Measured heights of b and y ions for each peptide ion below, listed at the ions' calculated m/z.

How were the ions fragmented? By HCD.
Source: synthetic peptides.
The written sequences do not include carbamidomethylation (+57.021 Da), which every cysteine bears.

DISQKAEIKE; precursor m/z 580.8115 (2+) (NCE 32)
148.060	410	y1
229.118	559	b2
276.155	709	y2
389.239	230	y3
466.756	579	y8(2+)
523.298	180	y9(2+)
572.304	240	b5
589.319	230	y5
643.341	130	b6
717.414	330	y6
772.384	599	b7
845.473	100	y7
885.468	380	b8
932.505	999	y8

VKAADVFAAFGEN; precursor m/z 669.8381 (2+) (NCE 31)
133.061	999	y1
228.171	110	b2
262.103	160	y2
299.208	40	b3
319.125	280	y3
366.208	20	b7(2+)
370.245	50	b4
401.727	120	b8(2+)
437.245	70	b9(2+)
466.193	360	y4
485.272	210	b5
510.779	20	b10(2+)
537.230	120	y5
539.290	30	b11(2+)
584.340	260	b6
603.811	10	b12(2+)
608.267	60	y6
731.409	230	b7
755.336	60	y7
802.446	340	b8
873.483	639	b9
1020.551	260	b10
1077.573	160	b11
1206.615	130	b12

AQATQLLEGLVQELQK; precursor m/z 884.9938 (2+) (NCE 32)
147.113	170	y1
200.103	999	b2
271.140	509	b3
275.171	240	y2
372.188	230	b4
388.255	420	y3
500.246	120	b5
517.298	320	y4
613.330	210	b6
645.357	500	y5
726.414	140	b7
744.425	420	y6
855.457	70	b8
857.509	90	y7
914.531	849	y8
1025.563	230	b10
1043.573	839	y9
1156.657	839	y10
1269.741	450	y11
1397.800	170	y12
1498.848	150	y13
1569.885	140	y14

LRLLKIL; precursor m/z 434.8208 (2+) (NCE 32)
132.102	110	y1
245.186	110	y2
270.192	60	b2
312.731	30	b5(2+)
369.273	400	b6(2+)
373.281	20	y3
378.279	50	y6(2+)
383.277	40	b3
496.361	270	b4
624.456	999	b5
737.540	70	b6
755.550	50	y6

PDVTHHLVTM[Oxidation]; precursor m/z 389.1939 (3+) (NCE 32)
166.053	872	y1
213.087	563	b2
267.101	291	y2
275.635	36	b5(2+)
312.155	182	b3
344.164	999	b6(2+)
400.706	436	b7(2+)
413.203	109	b4
450.240	54	b8(2+)
550.262	599	b5
687.321	418	b6
800.405	109	b7

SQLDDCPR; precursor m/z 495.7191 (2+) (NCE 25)
175.119	40	y1
216.098	819	b2
272.172	70	y2
329.182	100	b3
388.174	20	y6(2+)
432.202	90	y3
444.209	20	b4
452.203	40	y7(2+)
547.229	120	y4
662.256	450	y5
775.340	999	y6

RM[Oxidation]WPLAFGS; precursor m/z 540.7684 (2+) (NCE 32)
106.050	140	y1
163.071	180	y2
294.142	170	b4(2+)
304.144	30	b2
310.140	100	y3
350.684	50	b5(2+)
381.177	10	y4
386.202	70	b6(2+)
459.736	20	b7(2+)
490.223	120	b3
591.314	30	y6
700.360	380	b5
771.397	999	b6
918.465	180	b7
975.487	30	b8

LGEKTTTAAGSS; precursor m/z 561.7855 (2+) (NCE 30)
106.050	320	y1
171.113	240	b2
193.082	979	y2
250.103	230	y3
300.155	140	b3
321.140	210	y4
392.178	90	y5
401.719	250	b8(2+)
412.211	60	y9(2+)
437.237	330	b9(2+)
465.748	390	b10(2+)
509.264	230	b11(2+)
529.298	100	b5
630.346	130	b6
731.393	270	b7
802.430	999	b8
823.416	70	y9
873.468	989	b9
930.489	989	b10
952.458	60	y10
1009.480	200	y11
1017.521	60	b11

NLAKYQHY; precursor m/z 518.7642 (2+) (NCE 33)
182.081	300	y1
228.134	490	b2
299.171	230	b3
319.140	589	y2
405.201	210	y6(2+)
428.227	90	b7(2+)
447.199	80	y3
461.743	230	y7(2+)
590.330	100	b5
610.262	290	y4
718.388	160	b6
738.357	400	y5
809.394	999	y6

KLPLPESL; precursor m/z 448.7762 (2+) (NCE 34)
132.102	779	y1
219.134	999	y2
242.186	180	b2
275.192	50	b5(2+)
339.239	60	b3
339.713	10	b6(2+)
348.177	50	y3
383.229	20	b7(2+)
445.229	699	y4
452.323	609	b4
549.376	50	b5
558.313	60	y5
655.366	80	y6
678.419	350	b6
765.451	190	b7
768.450	10	y7

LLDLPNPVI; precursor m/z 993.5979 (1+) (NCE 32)
227.175	90	b2
231.170	30	y2
328.223	999	y3
342.202	799	b3
442.266	70	y4
455.286	140	b4
539.319	719	y5
552.339	60	b5
652.403	70	y6
666.382	100	b6
763.435	30	b7
862.503	40	b8

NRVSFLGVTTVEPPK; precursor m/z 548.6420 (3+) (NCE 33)
147.113	110	y1
171.113	30	y3(2+)
244.166	150	y2
271.151	20	b2
335.692	10	y6(2+)
341.218	999	y3
386.216	40	y7(2+)
387.716	40	b7(2+)
437.251	20	b8(2+)
457.252	50	b4
470.261	120	y4
487.775	50	b9(2+)
569.329	170	y5
604.320	440	b5
652.354	20	b12(2+)
670.377	250	y6
717.404	180	b6
771.425	410	y7
774.426	859	b7
870.493	20	y8
873.494	170	b8
927.515	100	y9
974.542	20	b9
1075.589	10	b10

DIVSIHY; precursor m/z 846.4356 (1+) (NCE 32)
229.118	250	b2
319.140	999	y2
328.187	160	b3
415.219	200	b4
432.224	80	y3
519.256	130	y4
528.303	20	b5
618.325	50	y5
665.362	110	b6
731.409	20	y6

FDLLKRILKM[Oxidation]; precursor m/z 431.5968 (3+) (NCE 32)
166.053	559	y1
263.103	240	b2
294.148	250	y2
402.760	180	y6(2+)
407.232	60	y3
459.302	490	y7(2+)
515.844	509	y8(2+)
520.316	40	y4
573.357	999	y9(2+)
676.417	150	y5
804.512	240	y6
917.596	90	y7